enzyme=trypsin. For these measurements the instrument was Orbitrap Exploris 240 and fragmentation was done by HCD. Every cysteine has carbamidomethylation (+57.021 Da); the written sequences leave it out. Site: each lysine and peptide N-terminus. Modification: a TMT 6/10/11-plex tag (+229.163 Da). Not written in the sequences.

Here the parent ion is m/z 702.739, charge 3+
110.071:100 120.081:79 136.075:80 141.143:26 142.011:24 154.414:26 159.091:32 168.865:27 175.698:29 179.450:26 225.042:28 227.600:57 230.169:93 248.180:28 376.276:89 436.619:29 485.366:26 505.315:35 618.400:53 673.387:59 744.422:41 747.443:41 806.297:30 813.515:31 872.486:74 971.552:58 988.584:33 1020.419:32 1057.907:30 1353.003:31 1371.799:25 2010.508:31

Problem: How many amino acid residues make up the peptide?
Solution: Peptide length = 14 residues.

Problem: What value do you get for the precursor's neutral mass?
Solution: 2105.195 Da, which is the difference m/z − 1.00728 multiplied by 3.

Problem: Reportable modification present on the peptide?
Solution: Negative.

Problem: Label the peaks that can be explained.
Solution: intact tag at 230.169, y1 at 376.276, imm F at 120.081, b6 at 872.486, b4 at 673.387, b7 at 971.552, y3 at 618.400, y4 at 747.443, b5 at 744.422, y2 at 505.315, y6 at 988.584, imm W at 159.091

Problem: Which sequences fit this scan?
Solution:
- ASWVAQVFLQELEK: almost certain, 99%

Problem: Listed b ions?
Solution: b4, b5, b6 and b7.

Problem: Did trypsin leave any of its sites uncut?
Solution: No, none.

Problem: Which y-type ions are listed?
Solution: y1, y2, y3, y4 and y6.

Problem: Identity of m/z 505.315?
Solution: m/z 505.315 is identified as y2, representing the last 2 residues (EK), charge 1+.